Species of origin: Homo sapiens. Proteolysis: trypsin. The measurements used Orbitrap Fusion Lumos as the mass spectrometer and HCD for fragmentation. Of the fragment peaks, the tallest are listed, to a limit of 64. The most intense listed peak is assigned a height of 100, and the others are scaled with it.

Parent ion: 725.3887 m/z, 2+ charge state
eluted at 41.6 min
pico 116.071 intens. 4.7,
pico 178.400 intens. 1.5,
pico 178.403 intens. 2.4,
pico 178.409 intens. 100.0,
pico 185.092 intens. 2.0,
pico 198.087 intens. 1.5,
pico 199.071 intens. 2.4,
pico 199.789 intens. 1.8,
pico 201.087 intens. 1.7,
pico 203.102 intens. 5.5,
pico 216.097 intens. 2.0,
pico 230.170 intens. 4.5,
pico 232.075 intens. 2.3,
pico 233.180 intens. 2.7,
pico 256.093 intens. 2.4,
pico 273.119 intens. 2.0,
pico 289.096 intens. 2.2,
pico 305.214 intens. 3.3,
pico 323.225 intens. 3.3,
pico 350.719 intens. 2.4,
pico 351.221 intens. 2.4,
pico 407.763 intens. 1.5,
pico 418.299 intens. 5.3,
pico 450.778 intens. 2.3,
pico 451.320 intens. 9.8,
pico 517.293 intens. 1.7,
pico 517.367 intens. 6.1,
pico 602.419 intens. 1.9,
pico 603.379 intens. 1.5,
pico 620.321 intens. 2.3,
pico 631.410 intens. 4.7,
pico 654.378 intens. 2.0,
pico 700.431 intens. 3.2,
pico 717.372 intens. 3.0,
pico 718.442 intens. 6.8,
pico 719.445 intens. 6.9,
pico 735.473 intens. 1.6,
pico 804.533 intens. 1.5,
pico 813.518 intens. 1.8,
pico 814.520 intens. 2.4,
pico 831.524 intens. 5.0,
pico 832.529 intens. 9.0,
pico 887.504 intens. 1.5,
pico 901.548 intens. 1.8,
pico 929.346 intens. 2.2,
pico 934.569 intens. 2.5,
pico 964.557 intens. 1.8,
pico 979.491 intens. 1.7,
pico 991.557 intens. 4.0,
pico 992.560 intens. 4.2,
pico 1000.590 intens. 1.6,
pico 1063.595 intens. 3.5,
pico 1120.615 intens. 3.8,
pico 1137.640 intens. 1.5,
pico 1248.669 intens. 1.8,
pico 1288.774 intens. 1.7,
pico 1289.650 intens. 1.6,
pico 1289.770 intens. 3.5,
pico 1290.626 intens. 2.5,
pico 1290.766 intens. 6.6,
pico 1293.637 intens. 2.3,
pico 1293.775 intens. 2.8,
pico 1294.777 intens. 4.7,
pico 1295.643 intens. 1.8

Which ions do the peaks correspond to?
| m/z | ion |
|---|---|
| 116.071 | y1 |
| 185.092 | y2-18 |
| 203.102 | y2 |
| 305.214 | cleaved tag |
| 418.299 | b1 |
| 517.367 | b2 |
| 631.410 | b3 |
| 700.431 | b4-18 |
| 718.442 | b4 |
| 813.518 | b5-18 |
| 831.524 | b5 |
| 991.557 | b6 |
| 992.560 | b6+i |

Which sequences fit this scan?
* [+304.2071]-LVNSLC[+57.0215]AGQSP [secure]

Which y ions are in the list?
y1 and y2.

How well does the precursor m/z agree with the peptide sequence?
Calculated m/z: 725.3882; error: +0.7 ppm.

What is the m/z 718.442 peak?
The ion observed at m/z 718.442 is b4. It represents the first 4 residues (LVNS), charge 1+.

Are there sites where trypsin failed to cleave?
No missed cleavages.